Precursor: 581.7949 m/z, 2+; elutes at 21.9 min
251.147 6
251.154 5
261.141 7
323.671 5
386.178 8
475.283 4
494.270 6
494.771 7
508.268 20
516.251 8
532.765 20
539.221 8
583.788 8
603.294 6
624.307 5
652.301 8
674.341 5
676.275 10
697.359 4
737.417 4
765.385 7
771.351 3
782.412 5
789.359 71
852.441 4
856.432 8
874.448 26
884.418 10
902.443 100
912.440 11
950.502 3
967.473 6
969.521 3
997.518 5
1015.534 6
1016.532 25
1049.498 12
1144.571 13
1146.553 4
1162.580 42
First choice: LHSQHADLLE (0.99)
Modifications: none | Elemental formula: C50H79N15O17 | Calculated monoisotopic mass: 1161.5778 Da | Error: -2.2 ppm | Explained intensity: 66% | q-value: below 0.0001 | Organism: Caulobacter vibrioides | Neutral mass: 1161.575 Da | Termini: one end was not made by the enzyme | Order not fixed by the main ion series: S3-Q4
Fragment ions: 251.147 = b_2; 261.141 = y_2; 386.178 = b_7-H2O++; 508.268 = b_9++; 516.251 = y_9-H2O++; 603.294 = b_5; 674.341 = b_6; 697.359 = y_6; 771.351 = b_7-H2O; 789.359 = b_7; 874.448 = a_8; 902.443 = b_8; 912.440 = y_8; 997.518 = b_9-H2O; 1015.534 = b_9; 1049.498 = y_9; 1162.580 = precursor

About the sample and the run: The biological material was derived from Caulobacter vibrioides NA1000. Conditions of this sample: strain: NA1000; medium: PYE. The enzyme used for digestion was trypsin. Instrument | timsTOF Pro.